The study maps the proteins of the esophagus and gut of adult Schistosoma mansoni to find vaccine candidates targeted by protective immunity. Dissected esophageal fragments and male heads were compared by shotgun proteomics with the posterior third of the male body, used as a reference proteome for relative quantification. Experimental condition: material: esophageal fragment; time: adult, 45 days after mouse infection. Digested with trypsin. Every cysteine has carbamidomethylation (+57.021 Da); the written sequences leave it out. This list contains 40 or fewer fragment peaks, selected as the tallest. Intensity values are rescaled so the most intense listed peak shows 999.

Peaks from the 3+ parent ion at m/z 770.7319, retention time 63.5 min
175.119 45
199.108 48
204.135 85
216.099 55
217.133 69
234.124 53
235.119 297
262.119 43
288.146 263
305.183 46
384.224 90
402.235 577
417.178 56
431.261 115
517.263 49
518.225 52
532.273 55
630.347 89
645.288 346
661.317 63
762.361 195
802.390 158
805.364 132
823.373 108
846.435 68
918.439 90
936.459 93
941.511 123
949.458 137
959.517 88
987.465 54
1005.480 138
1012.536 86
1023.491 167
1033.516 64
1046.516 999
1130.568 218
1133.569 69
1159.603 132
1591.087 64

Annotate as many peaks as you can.
internal PT: 199.108
y2+: 204.135
b2+: 235.119
b3-H2O+: 288.146
y3+: 305.183
y4-H2O+: 384.224
y4+: 402.235
internal PFGD: 417.178
y5+: 517.263
internal PTFGD: 518.225
y6+: 630.347
internal PFGDLD: 645.288
y8+: 802.390
b8-H2O+: 805.364
b8+: 823.373
b9-H2O+: 918.439
b9+: 936.459
y9+: 949.458
b10-H2O+: 1005.480
b10+: 1023.491
y10+: 1046.516
b11-H2O+: 1133.569
y11+: 1159.603

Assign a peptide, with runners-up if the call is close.
#1 HPAPTFGDLSKLPFGDLDPTGK	firm
Probably co-isolated: NFTNIYAPNHVLHLSNIPSAITEEEVR, 4+, precursor 770.40. Ions: y1+ 175.119, b2+ 262.119, y4+ 532.273, y5+ 661.317, y6+ 762.361, y9+ 1033.516, y10+ 1130.568